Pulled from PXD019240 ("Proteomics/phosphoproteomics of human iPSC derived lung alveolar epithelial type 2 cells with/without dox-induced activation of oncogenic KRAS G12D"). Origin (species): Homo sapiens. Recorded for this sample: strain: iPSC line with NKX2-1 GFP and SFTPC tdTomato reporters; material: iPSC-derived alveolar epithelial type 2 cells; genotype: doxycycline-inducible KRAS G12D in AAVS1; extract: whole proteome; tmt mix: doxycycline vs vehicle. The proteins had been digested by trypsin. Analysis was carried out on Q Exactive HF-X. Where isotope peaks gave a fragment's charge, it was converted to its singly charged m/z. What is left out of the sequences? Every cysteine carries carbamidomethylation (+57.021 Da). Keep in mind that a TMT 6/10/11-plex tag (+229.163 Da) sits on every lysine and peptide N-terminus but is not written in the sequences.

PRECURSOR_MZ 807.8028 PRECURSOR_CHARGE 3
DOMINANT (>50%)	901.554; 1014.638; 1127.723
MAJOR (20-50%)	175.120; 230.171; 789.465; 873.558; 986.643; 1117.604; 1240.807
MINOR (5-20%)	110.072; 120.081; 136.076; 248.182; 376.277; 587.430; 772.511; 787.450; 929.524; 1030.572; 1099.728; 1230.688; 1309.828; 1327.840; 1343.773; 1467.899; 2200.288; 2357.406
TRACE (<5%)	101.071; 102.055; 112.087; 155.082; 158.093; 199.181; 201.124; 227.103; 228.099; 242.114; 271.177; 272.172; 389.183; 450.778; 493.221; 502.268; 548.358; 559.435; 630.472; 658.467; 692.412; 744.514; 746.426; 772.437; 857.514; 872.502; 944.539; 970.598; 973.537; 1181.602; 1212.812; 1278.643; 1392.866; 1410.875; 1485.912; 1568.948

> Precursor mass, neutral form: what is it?
2420.387 Da, found by subtracting 1.00728 from the m/z and multiplying the difference by 3.

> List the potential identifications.
KANELLLSTGM(+15.99)PGSFLIR (confidence 99%)

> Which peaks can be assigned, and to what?
immonium E = 102.055 | immonium R-17 = 112.087 | immonium F = 120.081 | internal PG = 155.082 | y1-17 = 158.093 | y1 = 175.120 | internal LS = 201.124 | cleaved tag = 230.171 | internal PGS = 242.114 | y2-17 = 271.177 | internal PGSF = 389.183 | internal PGSFL = 502.268 | y4 = 548.358 | a1 = 559.435 | b1 = 587.430 | a2 = 630.472 | b2 = 658.467 | y6 = 692.412 | a3 = 744.514 | y7-17 = 772.437 | b3 = 772.511 | y7 = 789.465 | y8-64 = 872.502 | a4 = 873.558 | b4 = 901.554 | y9-64 = 929.524 | a5 = 986.643 | b5 = 1014.638 | y10-64 = 1030.572 | a6 = 1099.728 | y11-64 = 1117.604 | b6 = 1127.723 | y11 = 1181.602 | a7 = 1212.812 | y12-64 = 1230.688 | b7 = 1240.807 | b8-18 = 1309.828 | b8 = 1327.840 | y13-64 = 1343.773 | b9-18 = 1410.875 | b10-18 = 1467.899 | b10 = 1485.912 | b11-64 = 1568.948

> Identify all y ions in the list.
y1, y4, y6, y7 and y11.

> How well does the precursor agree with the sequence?
Since the calculated m/z is 807.8028, the error works out to -0.1 ppm.